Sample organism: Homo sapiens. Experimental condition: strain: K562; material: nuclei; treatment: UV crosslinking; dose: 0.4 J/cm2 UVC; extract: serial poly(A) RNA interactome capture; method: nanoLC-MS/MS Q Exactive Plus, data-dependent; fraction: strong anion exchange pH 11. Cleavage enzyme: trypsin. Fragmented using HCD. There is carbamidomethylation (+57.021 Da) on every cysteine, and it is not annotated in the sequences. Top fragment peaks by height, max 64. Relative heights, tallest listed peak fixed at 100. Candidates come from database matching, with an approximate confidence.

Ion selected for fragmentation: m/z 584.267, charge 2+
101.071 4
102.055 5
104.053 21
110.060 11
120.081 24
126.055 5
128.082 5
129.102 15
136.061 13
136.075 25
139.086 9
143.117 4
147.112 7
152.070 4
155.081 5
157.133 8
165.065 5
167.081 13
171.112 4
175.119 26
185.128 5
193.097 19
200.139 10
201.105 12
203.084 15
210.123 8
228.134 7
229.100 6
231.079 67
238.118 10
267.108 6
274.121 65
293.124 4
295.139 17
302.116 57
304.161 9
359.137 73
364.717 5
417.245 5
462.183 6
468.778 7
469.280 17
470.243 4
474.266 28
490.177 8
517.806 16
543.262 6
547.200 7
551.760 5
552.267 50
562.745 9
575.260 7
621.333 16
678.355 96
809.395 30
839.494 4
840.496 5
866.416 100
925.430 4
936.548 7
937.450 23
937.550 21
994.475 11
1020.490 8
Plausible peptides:
* (+42.01)-MGAGMGFGLER [0.99]
Modified residues: acetylation on the N-terminus
Molecular formula: C49H78N14O15S2
Theoretical neutral mass: 1166.5213 Da
Share of listed intensity explained: 64%
Protein: Heterogeneous nuclear ribonucleoprotein M (HNRNPM, P52272)
Residues: 486-496
Residues whose order the peaks leave open: none
Ion assignments: imm E = 102.055 | imm M = 104.053 | imm F = 120.081 | int(GL-28) = 143.117 | int(GL) = 171.112 | y1 = 175.119 | a2 = 203.084 | b2 = 231.079 | a3 = 274.121 | b3 = 302.116 | y2 = 304.161 | b4 = 359.137 | y3 = 417.245 | a5 = 462.183 | y4 = 474.266 | b5 = 490.177 | b6 = 547.200 | parent-18^2 = 575.260 | y5 = 621.333 | y6 = 678.355 | y7 = 809.395 | y8 = 866.416 | y9 = 937.450 | y10 = 994.475